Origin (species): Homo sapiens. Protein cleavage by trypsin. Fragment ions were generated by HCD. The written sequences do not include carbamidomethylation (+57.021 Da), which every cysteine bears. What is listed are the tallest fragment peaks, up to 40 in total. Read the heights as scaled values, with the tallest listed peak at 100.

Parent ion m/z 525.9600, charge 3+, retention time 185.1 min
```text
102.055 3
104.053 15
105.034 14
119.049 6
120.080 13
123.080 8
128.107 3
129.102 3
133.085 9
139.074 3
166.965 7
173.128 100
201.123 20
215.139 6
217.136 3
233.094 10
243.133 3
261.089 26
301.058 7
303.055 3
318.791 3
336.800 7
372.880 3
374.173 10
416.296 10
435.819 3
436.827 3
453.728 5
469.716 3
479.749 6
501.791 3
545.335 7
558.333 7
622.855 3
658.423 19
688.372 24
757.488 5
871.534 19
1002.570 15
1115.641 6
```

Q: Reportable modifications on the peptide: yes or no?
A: No.

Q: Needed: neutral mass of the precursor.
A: 1574.858 Da, the result of (m/z minus 1.00728) times 3.

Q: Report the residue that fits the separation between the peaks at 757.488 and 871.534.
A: The difference is 114.046, which corresponds to asparagine (N), residue mass 114.043.

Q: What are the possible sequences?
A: SIMELMNVLELRK (0.90)

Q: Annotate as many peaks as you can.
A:
Imm-E	102.055
Imm-M	104.053
y1-H2O	129.102
a2	173.128
b2	201.123
internal EL-CO	215.139
internal ME-CO	233.094
internal EL	243.133
internal ME	261.089
internal IME	374.173
y3	416.296
y8(2+)	501.791
y4	545.335
y9(2+)	558.333
y10(2+)	622.855
y5	658.423
y11(2+)	688.372
y6	757.488
y7	871.534
y8	1002.570

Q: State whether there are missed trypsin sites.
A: Missed sites: 1, after R12.

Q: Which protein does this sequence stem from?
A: Structural maintenance of chromosomes protein 3 (SMC3, Q9UQE7), residues 1013 to 1025.

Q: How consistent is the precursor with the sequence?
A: The calculated m/z equals 525.9581; accordingly, the error equals +3.6 ppm.